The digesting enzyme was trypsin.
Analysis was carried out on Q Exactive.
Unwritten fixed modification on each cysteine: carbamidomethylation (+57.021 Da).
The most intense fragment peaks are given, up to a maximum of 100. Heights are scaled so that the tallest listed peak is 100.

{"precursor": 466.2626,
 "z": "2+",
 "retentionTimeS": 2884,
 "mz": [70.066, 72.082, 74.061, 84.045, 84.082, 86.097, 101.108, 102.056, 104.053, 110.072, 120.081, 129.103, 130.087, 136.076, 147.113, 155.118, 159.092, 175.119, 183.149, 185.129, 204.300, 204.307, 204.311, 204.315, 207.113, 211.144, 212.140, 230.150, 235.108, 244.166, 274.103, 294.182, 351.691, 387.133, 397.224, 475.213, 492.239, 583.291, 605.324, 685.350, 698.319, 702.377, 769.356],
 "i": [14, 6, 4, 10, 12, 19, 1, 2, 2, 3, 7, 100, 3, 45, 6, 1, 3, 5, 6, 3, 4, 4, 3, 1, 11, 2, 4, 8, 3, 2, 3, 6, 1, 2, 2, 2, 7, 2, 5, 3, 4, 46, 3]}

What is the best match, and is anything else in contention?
{"TKPLWMR": "95%"}

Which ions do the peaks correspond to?
70.07 (P immonium); 74.06 (a1); 84.08 (K-NH3 immonium); 86.10 (L/I immonium); 101.11 (K immonium); 104.05 (M immonium); 159.09 (W immonium); 175.12 (y1); 212.14 (b2-H2O); 230.15 (b2); 351.69 (y5++); 397.22 (PLW internal); 475.21 (y3-NH3); 492.24 (y3); 605.32 (y4); 685.35 (y5-NH3); 702.38 (y5)